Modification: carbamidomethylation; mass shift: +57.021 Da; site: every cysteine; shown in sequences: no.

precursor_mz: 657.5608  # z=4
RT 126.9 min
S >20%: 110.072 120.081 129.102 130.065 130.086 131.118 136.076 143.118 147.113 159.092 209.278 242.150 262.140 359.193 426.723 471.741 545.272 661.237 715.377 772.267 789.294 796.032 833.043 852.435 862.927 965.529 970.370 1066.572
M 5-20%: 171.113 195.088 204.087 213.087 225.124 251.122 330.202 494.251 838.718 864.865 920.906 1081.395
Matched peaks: y1 +K 147.113, y2 +D 262.140, y3 +P 359.193, y4 +W 545.272, y6 +GL 715.377, y7 +H 852.435, y7^2 426.723, y8 +I 965.529, y9 +T 1066.572, y14^2 862.927, b2 +IQ 242.150, y1-H2O 129.102, y1-NH3 130.086, b2-NH3 225.124, GL-CO internal 143.118, GL internal 171.113, HG internal 195.088, DP internal 213.087, HGLW internal 494.251, Imm-H 110.072, Imm-Y 136.076, Imm-W 159.092
Shortlist:
1) IQNDCRDPPDYWTIHGLWPDK picked at isotope +1 [good, 90%]
Theoretical neutral mass: 2625.2071 Da
Bond coverage: 10 of 20
Source protein: Ribonuclease T2 (RNASET2, O00584)
Species: Homo sapiens
Neutral mass: 2626.214 Da (M+1 peak)
Residues the ladder does not order: I1-Q2, N3-D7, P8-W12, G16-L17

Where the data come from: The analysed material came from Homo sapiens. Sample details: material: stimulated saliva; extract: LysC and trypsin digest; method: nano-LC C18 reversed phase, Q Exactive HF, top12 DDA HCD. The protease used was trypsin. The fragmentation method was HCD.